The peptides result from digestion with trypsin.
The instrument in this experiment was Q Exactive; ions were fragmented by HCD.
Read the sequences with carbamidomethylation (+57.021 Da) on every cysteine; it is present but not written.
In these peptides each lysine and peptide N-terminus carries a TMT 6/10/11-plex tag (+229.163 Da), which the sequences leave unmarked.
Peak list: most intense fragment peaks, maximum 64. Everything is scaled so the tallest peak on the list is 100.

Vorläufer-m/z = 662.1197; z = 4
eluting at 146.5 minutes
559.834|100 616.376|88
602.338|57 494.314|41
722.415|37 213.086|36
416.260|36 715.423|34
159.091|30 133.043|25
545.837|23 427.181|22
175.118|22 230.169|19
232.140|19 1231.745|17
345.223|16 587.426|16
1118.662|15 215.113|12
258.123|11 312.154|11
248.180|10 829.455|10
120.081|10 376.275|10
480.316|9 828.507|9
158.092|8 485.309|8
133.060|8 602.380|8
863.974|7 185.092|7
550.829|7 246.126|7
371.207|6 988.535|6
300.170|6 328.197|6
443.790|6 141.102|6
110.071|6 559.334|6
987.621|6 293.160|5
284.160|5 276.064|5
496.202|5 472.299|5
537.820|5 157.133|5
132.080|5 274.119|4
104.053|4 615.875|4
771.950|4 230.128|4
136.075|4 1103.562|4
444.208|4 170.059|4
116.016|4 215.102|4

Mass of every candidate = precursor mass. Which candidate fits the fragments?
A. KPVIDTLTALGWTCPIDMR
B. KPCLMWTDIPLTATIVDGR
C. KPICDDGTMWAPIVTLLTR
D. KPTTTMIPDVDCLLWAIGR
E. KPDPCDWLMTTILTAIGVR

D (KPTTTMIPDVDCLLWAIGR). Matches (b and y ions) = 2 for A, 3 for B, 2 for C, 20 for D and 4 for E.

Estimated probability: 99%
Matched peaks: 104.053 (imm(M)), 133.043 (imm(C(cam))), 158.092 (y1-17), 159.091 (imm(W)), 175.118 (y1), 185.092 (PD-28 internal), 213.086 (PD internal), 215.102 (DV internal), 215.113 (y2-17), 230.128 (WA-28 internal), 230.169 (tag ion), 232.140 (y2), 246.126 (CL-28 internal), 258.123 (WA internal), 274.119 (CL internal), 276.064 (DC internal), 293.160 (y5-17^2), 300.170 (LW internal), 312.154 (PDV internal), 328.197 (y3-17), 345.223 (y3), 371.207 (LWA internal), 416.260 (y4), 427.181 (PDVD internal), 443.790 (b4^2), 485.309 (b5-18^2), 494.314 (b5^2), 550.829 (b6-18^2), 559.834 (b6^2), 587.426 (b1), 602.338 (y5), 616.376 (b7^2), 715.423 (y6), 722.415 (b9^2), 771.950 (b10^2), 828.507 (y7), 829.455 (b11^2), 987.621 (b5), 988.535 (y8), 1103.562 (y9), 1118.662 (b6), 1231.745 (b7)